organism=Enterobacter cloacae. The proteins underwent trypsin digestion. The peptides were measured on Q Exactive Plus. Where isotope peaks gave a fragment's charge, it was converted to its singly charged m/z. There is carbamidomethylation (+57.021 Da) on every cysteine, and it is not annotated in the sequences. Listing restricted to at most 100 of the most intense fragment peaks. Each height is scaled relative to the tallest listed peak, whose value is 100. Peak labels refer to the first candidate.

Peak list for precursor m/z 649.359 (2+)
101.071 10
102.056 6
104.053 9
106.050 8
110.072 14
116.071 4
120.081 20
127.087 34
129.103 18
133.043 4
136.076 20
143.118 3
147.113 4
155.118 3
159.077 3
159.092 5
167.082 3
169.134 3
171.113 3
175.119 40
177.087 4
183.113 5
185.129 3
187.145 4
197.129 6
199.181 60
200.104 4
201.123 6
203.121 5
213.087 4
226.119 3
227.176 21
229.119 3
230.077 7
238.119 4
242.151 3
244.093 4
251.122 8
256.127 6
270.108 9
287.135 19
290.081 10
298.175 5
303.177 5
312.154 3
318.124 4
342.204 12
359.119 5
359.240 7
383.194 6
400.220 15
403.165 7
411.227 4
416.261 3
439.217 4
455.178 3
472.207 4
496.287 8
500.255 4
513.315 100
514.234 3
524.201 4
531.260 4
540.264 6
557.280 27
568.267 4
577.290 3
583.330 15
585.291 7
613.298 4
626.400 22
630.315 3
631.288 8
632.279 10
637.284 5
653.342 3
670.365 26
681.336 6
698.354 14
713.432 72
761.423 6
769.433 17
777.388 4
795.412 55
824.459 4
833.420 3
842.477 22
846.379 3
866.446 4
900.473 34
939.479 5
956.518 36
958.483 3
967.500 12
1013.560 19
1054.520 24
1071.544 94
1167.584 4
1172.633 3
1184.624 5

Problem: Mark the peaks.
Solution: 175.12: y(1) +R; 303.18: y(2) +Q; 416.26: y(3) +L; 513.32: y(4) +P; 626.40: y(5) +L; 713.43: y(6) +S; 842.48: y(7) +E; 956.52: y(8) +N; 1071.54: y(9) +D; 1184.62: y(10) +L; 227.18: b(2) +LL; 342.20: b(3) +D; 585.29: b(5) +NE; 496.29: y(4)-NH3; 824.46: y(7)-H2O; 1054.52: y(9)-NH3; 439.22: b(4)-NH3; 568.27: b(5)-NH3; 199.18: a(2); 183.11: internal-SL-H2O; 201.12: internal-SL; 229.12: internal-LD; 230.08: internal-DN; 242.15: internal-LQ; 244.09: internal-NE; 298.18: internal-SLP; 359.12: internal-DNE; 472.21: internal-LDNE; 101.07: Imm-Q; 102.06: Imm-E

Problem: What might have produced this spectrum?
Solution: LLDNESLPLQR
Est. probability: 0.99
Competing matches: nothing close

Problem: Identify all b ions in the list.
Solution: b2, b3 and b5.

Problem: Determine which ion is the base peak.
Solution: Ion: y(4). m/z: 513.315. Corresponds to the last 4 residues (PLQR), charge 1+.

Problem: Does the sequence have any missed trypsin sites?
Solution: Count: 0.

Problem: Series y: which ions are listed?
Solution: y1, y2, y3, y4, y5, y6, y7, y8, y9 and y10.